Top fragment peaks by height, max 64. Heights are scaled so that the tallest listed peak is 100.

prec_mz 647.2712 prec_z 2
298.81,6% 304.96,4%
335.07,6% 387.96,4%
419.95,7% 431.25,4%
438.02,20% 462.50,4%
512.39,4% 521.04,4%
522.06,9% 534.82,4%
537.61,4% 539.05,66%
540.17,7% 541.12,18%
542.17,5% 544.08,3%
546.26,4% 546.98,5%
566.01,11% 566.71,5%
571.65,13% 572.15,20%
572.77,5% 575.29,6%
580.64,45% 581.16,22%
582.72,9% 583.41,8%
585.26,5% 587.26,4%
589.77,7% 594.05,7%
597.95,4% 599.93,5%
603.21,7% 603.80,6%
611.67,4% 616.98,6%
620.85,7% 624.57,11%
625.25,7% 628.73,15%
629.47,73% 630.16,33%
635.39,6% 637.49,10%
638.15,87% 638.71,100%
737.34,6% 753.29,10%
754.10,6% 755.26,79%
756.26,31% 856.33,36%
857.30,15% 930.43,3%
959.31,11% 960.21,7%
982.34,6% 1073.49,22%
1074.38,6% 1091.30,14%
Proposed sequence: SHSTQTLTCNSD
P(correct): 0.99
Other contenders: none in contention
Formula: C49H80N16O23S
Calculated monoisotopic mass: 1292.5303 Da
Precursor error: -1.9 ppm
Share of listed intensity explained: 52%
Species: Homo sapiens
Precursor neutral mass: 1292.528 Da
Specificity: one end was not made by the enzyme
Order taken from the database: H2-S3, T4-Q5, T6-L7
Peak identities: {"parent-18(2+)": 638.15, "b7": 755.26, "y5": 539.05, "b11(2+)": 580.64, "b8": 856.33, "b7 13C": 756.26, "b10": 1073.49, "y4": 438.02, "b5": 541.12, "b8 13C": 857.30, "b9": 959.31, "y7": 753.29, "y5-17": 522.06, "b9 13C": 960.21, "y5 13C": 540.17, "b6-17": 625.25, "b10 13C": 1074.38, "b7-18": 737.34, "y9": 982.34, "y7 13C": 754.10, "y3": 335.07, "y11(2+)": 603.80, "b5 13C": 542.17, "y5-18": 521.04}

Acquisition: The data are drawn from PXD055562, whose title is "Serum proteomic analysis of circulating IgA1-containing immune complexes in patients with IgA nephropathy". This one is from Homo sapiens. The study asks which serum proteins travel with IgA1 in circulating immune complexes in IgA nephropathy. Serum IgA1 from patients and healthy controls was purified and separated by size exclusion chromatography into three molecular forms: immune complexes, polymeric IgA1 and monomeric IgA1. Each form was proteolytically digested and its proteome profiled by LC-MS. The digesting enzyme was trypsin. Spectra were acquired on LTQ Orbitrap Velos. Low-resolution MS/MS; allow 0.5 m/z on fragment masses.